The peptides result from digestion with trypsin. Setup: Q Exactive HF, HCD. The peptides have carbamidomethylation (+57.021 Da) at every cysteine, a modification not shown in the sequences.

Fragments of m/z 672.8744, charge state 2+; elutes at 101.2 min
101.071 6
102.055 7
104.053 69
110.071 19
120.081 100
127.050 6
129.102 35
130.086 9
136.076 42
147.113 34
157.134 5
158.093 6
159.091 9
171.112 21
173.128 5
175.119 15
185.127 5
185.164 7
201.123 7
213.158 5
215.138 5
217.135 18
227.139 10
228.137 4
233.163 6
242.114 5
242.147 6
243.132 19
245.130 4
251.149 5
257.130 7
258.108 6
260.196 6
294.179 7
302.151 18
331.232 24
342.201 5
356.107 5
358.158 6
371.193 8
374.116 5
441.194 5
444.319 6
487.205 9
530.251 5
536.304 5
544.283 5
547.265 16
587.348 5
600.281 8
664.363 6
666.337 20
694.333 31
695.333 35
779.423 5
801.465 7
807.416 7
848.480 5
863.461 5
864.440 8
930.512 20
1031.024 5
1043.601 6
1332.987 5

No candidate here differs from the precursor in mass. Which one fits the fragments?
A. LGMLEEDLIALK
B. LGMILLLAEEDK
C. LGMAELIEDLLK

A, sequence LGMLEEDLIALK. The number of matched b and y ions is 10 for A, 5 for B and 5 for C.

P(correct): 99%
Peak annotations:
102.055 immonium E
104.053 immonium M
129.102 y1-H2O
130.086 y1-NH3
147.113 y1
171.112 b2
260.196 y2
302.151 b3
331.232 y3
342.201 internal-DLI
356.107 internal-EED-H2O
358.158 internal-EDL
374.116 internal-EED
444.319 y4
487.205 internal-LEED
544.283 b5
664.363 prec-NH3++
801.465 y7
930.512 y8
1043.601 y9